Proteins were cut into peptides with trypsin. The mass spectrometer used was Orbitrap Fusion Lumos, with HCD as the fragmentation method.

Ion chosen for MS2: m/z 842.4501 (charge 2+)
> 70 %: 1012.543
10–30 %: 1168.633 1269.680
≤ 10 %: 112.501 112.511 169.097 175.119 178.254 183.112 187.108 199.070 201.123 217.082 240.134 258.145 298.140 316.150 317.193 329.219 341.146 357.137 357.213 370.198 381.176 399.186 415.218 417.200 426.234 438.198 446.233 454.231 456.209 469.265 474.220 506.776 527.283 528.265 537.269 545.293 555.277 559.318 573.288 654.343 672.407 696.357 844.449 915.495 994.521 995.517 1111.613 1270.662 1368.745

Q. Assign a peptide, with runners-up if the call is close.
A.
* VSEVTGVPAGDIIEAAR - confident

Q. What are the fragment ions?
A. 1012.54 (y10), 1269.68 (y13), 1168.63 (y12), 298.14 (b3-H2O), 672.41 (y6), 316.15 (b3), 555.28 (b6-H2O), 573.29 (b6), 1111.61 (y11), 258.15 (internal VTG), 317.19 (y3), 357.21 (internal VTGV), 844.45 (y8), 545.29 (a6), 217.08 (internal SE), 169.10 (b2-H2O), 915.50 (y9), 175.12 (y1), 454.23 (internal PAGDI), 506.78 (y10++), 995.52 (y10-NH3), 341.15 (internal PAGD), 201.12 (internal VT), 654.34 (b7-H2O), 417.20 (internal SEVT), 1368.75 (y14), 240.13 (internal VTG-H2O), 415.22 (b4), 446.23 (y4), 187.11 (b2), 199.07 (internal SE-H2O), 183.11 (internal VT-H2O), 559.32 (y5)

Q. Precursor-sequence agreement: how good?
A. Taking 842.4492 as the calculated m/z, the error equals +1.0 ppm.

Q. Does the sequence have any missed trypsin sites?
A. Missed cleavages: none.